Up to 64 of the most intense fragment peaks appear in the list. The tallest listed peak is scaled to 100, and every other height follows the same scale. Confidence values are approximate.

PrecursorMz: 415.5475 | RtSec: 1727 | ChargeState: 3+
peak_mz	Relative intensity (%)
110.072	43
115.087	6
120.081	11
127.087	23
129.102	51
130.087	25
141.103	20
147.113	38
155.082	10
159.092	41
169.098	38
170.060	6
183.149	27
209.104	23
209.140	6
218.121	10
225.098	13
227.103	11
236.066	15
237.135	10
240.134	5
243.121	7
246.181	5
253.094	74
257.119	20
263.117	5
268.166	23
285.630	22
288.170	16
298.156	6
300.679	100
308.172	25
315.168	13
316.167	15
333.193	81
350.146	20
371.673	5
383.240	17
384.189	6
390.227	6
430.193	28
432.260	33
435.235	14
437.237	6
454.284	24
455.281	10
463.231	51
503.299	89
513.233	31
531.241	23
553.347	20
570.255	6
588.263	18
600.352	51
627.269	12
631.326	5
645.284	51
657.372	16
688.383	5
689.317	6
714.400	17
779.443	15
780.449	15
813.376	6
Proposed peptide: KEGDTGGPAVWK (prob. 0.99)
Modified residues: none
Elemental formula: C55H85N15O18
Calculated monoisotopic mass: 1243.6197 Da
Mass error: +0.8 ppm
Explained intensity: 63%
Protein: Interferon regulatory factor 9 (IRF9, Q00978)
Protein's organism: Homo sapiens
Peak assignments: int GP-CO 127.087 | y1-H2O+ 129.102 | y1-NH3+ 130.087 | int PA-CO 141.103 | y1+ 147.113 | int GP 155.082 | imm(W) 159.092 | int PA 169.098 | b2-H2O+ 240.134 | b5-H2O++ 257.119 | int PAV 268.166 | b6-H2O++ 285.630 | y5++ 300.679 | b3+ 315.168 | y2-NH3+ 316.167 | y2+ 333.193 | b8++ 371.673 | b4+ 430.193 | y3+ 432.260 | y4+ 503.299 | b5-H2O+ 513.233 | b5+ 531.241 | b6-H2O+ 570.255 | b6+ 588.263 | y5+ 600.352 | b7-H2O+ 627.269 | b7+ 645.284 | y6+ 657.372 | y7+ 714.400 | b9+ 813.376

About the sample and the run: The sample material stems from Homo sapiens. Fragmentation by HCD.